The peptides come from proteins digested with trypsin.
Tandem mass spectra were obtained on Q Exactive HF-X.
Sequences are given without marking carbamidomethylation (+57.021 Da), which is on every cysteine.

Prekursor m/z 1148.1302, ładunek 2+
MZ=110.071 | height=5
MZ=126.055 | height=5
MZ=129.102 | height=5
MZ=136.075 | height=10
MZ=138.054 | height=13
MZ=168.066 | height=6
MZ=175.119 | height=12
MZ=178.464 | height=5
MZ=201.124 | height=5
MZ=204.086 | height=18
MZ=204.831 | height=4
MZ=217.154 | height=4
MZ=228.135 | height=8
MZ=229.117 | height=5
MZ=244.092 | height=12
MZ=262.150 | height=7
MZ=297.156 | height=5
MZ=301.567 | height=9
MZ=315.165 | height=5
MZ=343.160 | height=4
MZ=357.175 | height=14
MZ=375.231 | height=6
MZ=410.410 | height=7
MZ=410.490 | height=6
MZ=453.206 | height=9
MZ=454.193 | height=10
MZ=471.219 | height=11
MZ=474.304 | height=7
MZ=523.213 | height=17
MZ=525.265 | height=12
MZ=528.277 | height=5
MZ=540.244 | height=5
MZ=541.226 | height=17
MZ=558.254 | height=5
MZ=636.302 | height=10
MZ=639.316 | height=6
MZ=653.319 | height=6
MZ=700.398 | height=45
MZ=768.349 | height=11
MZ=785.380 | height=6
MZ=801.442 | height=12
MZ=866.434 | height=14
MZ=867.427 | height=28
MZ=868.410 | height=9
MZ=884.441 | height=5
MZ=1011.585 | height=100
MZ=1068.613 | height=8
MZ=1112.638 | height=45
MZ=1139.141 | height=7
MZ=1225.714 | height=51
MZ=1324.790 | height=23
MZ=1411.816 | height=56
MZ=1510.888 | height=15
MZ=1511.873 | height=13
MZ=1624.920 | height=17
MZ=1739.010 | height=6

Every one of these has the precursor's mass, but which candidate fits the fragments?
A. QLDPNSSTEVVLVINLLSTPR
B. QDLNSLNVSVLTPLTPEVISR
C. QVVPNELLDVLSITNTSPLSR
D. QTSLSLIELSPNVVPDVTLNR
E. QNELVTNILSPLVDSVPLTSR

Candidate B: QDLNSLNVSVLTPLTPEVISR. A count of matched b and y ions gives 2 for A, 19 for B, 4 for C, 1 for D and 2 for E.

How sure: almost certain
Peak annotations:
m/z 175.119: y1
m/z 201.124: int(SL)
m/z 228.135: int(LN)
m/z 229.117: int(DL)
m/z 244.092: b2
m/z 262.150: y2
m/z 297.156: int(LNS-18)
m/z 315.165: int(LNS)
m/z 343.160: int(DLN)
m/z 357.175: b3
m/z 375.231: y3
m/z 453.206: b4-18
m/z 454.193: b4-17
m/z 471.219: b4
m/z 474.304: y4
m/z 540.244: b5-18
m/z 541.226: b5-17
m/z 558.254: b5
m/z 653.319: b6-18
m/z 700.398: y6
m/z 768.349: b7-17
m/z 785.380: b7
m/z 801.442: y7
m/z 866.434: b8-18
m/z 867.427: b8-17
m/z 884.441: b8
m/z 1011.585: y9
m/z 1112.638: y10
m/z 1139.141: p-18(2+)
m/z 1225.714: y11
m/z 1324.790: y12
m/z 1411.816: y13
m/z 1510.888: y14
m/z 1624.920: y15